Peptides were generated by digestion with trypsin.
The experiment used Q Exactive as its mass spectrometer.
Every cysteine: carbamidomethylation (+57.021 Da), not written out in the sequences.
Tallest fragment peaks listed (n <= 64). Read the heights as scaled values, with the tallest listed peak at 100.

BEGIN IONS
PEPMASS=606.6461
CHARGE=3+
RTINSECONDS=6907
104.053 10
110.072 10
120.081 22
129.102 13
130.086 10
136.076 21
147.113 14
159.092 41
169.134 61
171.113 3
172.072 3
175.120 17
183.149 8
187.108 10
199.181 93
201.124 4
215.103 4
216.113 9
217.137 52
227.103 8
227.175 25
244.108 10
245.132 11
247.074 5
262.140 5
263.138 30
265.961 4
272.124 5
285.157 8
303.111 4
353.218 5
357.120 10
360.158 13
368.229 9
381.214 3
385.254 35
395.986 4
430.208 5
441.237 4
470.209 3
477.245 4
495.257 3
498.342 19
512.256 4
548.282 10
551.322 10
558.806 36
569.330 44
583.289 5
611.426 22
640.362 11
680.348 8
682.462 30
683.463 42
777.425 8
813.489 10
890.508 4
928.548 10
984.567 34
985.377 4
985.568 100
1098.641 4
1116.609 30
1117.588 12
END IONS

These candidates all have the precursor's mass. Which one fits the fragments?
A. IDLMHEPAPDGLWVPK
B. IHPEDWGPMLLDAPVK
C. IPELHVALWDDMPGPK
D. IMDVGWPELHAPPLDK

It is D, IMDVGWPELHAPPLDK.

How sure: almost certain, 99%
Marked peaks:
m/z 147.113: y1
m/z 262.140: y2
m/z 569.330: y5
m/z 640.362: y6
m/z 777.425: y7
m/z 890.508: y8
m/z 1116.609: y10
m/z 558.806: y10^2+
m/z 680.348: y12^2+
m/z 245.132: b2
m/z 360.158: b3
m/z 129.102: y1-18
m/z 130.086: y1-17
m/z 551.322: y5-18
m/z 217.137: a2
m/z 272.124: internal DVG
m/z 477.245: internal PELH
m/z 548.282: internal PELHA
m/z 104.053: imm(M)
m/z 110.072: imm(H)
m/z 159.092: imm(W)